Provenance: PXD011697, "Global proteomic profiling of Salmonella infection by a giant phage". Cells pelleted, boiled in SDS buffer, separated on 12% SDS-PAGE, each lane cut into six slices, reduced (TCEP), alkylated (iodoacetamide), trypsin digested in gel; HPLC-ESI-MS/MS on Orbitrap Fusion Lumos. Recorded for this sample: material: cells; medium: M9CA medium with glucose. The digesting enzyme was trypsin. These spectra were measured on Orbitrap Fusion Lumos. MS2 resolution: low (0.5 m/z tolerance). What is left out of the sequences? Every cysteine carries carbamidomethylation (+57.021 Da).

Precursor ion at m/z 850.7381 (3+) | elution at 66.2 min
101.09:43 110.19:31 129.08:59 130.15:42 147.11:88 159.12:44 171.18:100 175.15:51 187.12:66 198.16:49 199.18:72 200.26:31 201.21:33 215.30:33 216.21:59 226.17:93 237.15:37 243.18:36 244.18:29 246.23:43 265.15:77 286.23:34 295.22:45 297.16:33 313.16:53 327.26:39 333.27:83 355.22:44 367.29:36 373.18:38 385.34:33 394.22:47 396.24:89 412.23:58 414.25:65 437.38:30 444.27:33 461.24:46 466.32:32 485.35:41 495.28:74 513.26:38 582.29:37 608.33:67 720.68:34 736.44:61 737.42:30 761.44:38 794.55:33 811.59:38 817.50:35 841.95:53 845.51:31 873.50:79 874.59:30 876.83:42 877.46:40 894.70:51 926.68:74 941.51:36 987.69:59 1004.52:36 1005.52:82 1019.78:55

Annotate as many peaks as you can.
147.11	y1
246.23	y2
333.27	y3
461.24	y4
608.33	y5
736.44	y6
873.50	y7
1004.52	y8
876.83	y14^2
926.68	y15^2
1019.78	y17^2
199.18	b2
327.26	b3
414.25	b4
513.26	b5
171.18	a2
110.19	Imm-H
737.42	y6 13C
874.59	y7 13C

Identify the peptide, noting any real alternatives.
TPQSVSVVTNEEM(+15.99)QMHQFQSVK
Certainty: probable
Other contenders: TPQSVSVVTNEEMQM(+15.99)HQFQSVK - outside chance

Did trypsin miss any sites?
None.